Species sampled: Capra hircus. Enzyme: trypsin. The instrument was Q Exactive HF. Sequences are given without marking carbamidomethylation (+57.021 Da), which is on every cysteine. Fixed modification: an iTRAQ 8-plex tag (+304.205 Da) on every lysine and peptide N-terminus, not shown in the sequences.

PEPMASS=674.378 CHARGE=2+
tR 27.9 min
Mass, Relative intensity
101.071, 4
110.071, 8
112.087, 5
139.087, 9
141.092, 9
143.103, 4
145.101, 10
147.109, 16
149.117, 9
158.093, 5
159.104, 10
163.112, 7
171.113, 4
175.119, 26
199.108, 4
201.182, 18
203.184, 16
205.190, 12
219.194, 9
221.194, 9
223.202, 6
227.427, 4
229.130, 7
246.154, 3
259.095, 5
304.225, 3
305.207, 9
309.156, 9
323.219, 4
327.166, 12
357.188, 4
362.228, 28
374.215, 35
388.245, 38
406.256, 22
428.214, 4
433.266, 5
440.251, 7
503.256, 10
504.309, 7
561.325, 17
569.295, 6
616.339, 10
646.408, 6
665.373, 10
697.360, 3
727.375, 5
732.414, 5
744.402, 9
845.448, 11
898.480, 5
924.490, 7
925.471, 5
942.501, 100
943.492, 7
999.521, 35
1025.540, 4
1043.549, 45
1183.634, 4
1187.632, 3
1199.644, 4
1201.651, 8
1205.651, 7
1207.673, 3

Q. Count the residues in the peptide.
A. Residues: 10.

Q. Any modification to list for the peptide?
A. The answer is no.

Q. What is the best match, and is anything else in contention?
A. TPTQLEGAAR
How sure: 99%

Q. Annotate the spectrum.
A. {"imm. Q": 101.071, "imm. R-NH3": 112.087, "y1-NH3": 158.093, "y1": 175.119, "y2-NH3": 229.130, "y2": 246.154, "internal-PTQ-H2O": 309.156, "internal-PTQ": 327.166, "y4-NH3": 357.188, "y4": 374.215, "b1": 406.256, "internal-QLEG": 428.214, "internal-PTQL": 440.251, "y5": 503.256, "internal-PTQLE": 569.295, "y6": 616.339, "p-H2O^2+": 665.373, "y7-NH3": 727.375, "b4": 732.414, "y7": 744.402, "y8": 845.448, "y9-H2O": 924.490, "y9-NH3": 925.471, "y9": 942.501}

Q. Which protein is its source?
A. Metastasis-associated protein MTA2 (MTA2, G1DGA1), residues 406 to 415 (other genes whose proteins hold it: 1).

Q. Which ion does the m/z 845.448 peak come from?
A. m/z 845.448, ion y8, the last 8 residues (TQLEGAAR), charge 1+.

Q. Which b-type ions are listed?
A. b1 and b4.